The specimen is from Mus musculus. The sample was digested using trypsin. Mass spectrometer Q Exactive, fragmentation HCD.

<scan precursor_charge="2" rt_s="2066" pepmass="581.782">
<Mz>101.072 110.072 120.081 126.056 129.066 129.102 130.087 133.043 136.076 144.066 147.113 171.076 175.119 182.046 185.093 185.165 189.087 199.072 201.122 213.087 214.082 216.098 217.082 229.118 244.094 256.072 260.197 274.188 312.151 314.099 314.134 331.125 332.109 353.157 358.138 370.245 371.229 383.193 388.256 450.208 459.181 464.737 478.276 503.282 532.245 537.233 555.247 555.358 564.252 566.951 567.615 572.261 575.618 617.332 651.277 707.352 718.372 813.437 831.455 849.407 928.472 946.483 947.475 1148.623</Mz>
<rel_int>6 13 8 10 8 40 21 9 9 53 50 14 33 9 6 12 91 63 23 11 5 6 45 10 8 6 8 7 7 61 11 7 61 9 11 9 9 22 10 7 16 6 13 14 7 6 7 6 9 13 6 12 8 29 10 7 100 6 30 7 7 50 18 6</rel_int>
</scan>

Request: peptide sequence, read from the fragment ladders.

For precursor m/z 581.782 and charge 2+: neutral mass 1161.549 Da.

The y ladder begins at 19.018 (water plus a proton) and is read from the C-terminus:
y1 147.113: +128.095 = K
y2 260.197: +113.084 = L/I
y3 388.256: +128.059 = Q
y4 503.282: +115.026 = D
y6 718.372: +215.090 = possibly N + T, or Q + S (order not shown)
y7 831.455: +113.083 = L/I
y8 946.483: +115.028 = D
Last y ion to MH+: 216.07 = possibly D + T, or E + S (order not shown)

With a proton (1.007) as the starting point, the b ladder from the N-terminus reads:
b2 217.082: +216.075 = possibly D + T, or E + S (order not shown)
b3 332.109: +115.027 = D

Together the steps give [gap 216.075]DL[gap 215.090]DQLK, with each open stretch written as its mass. L = Leu or Ile.

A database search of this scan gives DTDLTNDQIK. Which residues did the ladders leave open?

DT accounts for the 216.075 gap (calc. 216.075).
TN accounts for the 215.090 gap (calc. 215.091).
Total: 1161.551 Da calculated, 1161.549 Da from the precursor.

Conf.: very high
Labelled peaks:
- y1 +K, 147.11
- y2 +I, 260.20
- y3 +Q, 388.26
- y4 +D, 503.28
- y6 +TN, 718.37
- y7 +L, 831.46
- y8 +D, 946.48
- b2 +DT, 217.08
- b3 +D, 332.11
- y1-H2O, 129.10
- y1-NH3, 130.09
- y3-H2O, 370.25
- y3-NH3, 371.23
- y8-H2O, 928.47
- y8-H2O++, 464.74
- b2-H2O, 199.07
- b3-H2O, 314.10
- a2, 189.09
- internal-DL-CO, 201.12
- internal-TN, 216.10
- internal-DL, 229.12
- internal-DQ, 244.09
- internal-TND, 331.13
- internal-NDQ, 358.14
- internal-TNDQ, 459.18
- Q immonium, 101.07